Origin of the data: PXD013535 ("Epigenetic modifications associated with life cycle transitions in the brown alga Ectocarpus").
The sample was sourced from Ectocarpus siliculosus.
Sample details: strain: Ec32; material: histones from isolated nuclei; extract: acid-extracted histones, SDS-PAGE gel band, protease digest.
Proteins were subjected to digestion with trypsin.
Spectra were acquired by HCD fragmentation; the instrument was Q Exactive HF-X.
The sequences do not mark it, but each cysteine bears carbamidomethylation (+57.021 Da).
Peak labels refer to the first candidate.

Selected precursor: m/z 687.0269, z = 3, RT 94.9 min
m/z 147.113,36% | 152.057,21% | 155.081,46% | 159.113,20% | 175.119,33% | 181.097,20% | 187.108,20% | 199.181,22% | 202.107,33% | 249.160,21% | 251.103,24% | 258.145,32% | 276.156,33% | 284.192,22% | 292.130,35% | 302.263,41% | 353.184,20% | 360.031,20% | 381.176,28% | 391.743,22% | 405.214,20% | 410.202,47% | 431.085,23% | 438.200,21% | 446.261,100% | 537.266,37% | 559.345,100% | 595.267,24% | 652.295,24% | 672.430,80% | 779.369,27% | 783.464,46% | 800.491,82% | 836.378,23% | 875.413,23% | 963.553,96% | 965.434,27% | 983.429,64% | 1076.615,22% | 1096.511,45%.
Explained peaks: y1 = 147.113; y2 = 276.156; y4 = 446.261; y5 = 559.345; y6 = 672.430; y7 = 800.491; y8 = 963.553; b2 = 155.081; b5 = 438.200; b6 = 537.266; b7 = 652.295; b10 = 983.429; b11 = 1096.511; y2-H2O = 258.145; y7-NH3 = 783.464; y7-H2O²⁺ = 391.743; b9-H2O = 836.378; b10-H2O = 965.434; a5 = 410.202; int YQ = 292.130; int PPAD = 381.176; int LYQ = 405.214
Sequence: GPPADVDTTELYQILGIEK
Confidence: 0.99
Mass error: +3.3 ppm
Bonds covered: 12 of 18
Protein match: Heat shock protein 40 (Hsp, D7FQK4)
Location: 28-46
Organism: Ectocarpus siliculosus